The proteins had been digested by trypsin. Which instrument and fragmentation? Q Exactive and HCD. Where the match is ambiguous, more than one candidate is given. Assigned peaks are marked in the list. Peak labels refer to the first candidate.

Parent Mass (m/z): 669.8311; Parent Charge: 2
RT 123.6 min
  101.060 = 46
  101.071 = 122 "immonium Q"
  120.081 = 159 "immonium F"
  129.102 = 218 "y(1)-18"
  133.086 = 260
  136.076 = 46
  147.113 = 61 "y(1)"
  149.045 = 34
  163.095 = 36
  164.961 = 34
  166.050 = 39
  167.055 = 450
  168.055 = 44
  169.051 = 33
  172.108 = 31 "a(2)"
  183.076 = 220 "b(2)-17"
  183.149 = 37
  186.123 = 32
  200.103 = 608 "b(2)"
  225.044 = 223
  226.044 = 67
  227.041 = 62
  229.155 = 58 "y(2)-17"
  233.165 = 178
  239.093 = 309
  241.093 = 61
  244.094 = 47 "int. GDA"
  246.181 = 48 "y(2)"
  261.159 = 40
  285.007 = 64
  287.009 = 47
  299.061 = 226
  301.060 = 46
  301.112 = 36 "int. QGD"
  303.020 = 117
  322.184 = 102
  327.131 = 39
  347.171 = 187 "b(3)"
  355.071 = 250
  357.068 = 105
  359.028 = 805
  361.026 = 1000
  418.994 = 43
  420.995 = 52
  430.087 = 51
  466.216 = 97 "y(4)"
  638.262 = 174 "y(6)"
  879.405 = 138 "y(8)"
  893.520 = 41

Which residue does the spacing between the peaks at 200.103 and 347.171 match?
The two peaks differ by 147.068; this matches phenylalanine (F), residue mass 147.068.

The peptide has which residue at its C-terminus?
Lysine, symbol K.

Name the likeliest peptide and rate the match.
{"AQFILQGDAC[Methylthio]VK": "99%"}

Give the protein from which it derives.
Complement C3 (C3, Q2UVX4, Bos taurus), residues 709 to 720.

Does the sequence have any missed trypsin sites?
Count: 0.

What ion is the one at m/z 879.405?
The signal at m/z 879.405 is annotated y(8): the last 8 residues (LQGDACVK), charge 1+.

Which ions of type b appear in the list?
b2 and b3.